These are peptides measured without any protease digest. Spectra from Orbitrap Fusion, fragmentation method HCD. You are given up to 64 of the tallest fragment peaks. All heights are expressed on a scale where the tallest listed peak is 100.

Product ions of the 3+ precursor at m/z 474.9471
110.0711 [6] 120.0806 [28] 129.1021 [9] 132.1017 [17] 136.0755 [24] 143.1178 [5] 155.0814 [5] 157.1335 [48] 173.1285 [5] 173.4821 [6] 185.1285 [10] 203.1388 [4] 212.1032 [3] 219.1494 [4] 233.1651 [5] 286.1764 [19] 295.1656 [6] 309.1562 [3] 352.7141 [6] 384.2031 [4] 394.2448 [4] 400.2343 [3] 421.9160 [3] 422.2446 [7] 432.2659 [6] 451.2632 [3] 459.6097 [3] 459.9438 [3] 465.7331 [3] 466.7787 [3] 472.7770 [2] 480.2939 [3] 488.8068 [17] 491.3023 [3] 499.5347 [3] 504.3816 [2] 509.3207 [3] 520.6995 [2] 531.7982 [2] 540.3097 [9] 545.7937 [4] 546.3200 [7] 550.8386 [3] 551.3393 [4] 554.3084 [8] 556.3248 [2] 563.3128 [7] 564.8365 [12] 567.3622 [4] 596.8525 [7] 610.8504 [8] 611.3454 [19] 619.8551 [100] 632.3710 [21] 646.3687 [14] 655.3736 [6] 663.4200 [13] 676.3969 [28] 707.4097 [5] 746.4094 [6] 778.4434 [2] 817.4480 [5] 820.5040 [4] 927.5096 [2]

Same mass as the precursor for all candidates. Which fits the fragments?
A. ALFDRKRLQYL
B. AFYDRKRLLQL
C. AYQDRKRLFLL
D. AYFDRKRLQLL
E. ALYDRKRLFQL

Candidate A: ALFDRKRLQYL.

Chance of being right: 99%
Fragment ions: 120.0806 immonium F; 132.1017 y1; 136.0755 immonium Y; 157.1335 a2; 185.1285 b2; 295.1656 y2; 451.2632 y10³⁺; 480.2939 y7-NH3²⁺; 488.8068 y7²⁺; 546.3200 y8²⁺; 556.3248 b9-NH3²⁺; 564.8365 b9²⁺; 610.8504 y9-H2O²⁺; 611.3454 y9-NH3²⁺; 619.8551 y9²⁺; 646.3687 b10²⁺; 676.3969 y10²⁺; 820.5040 y6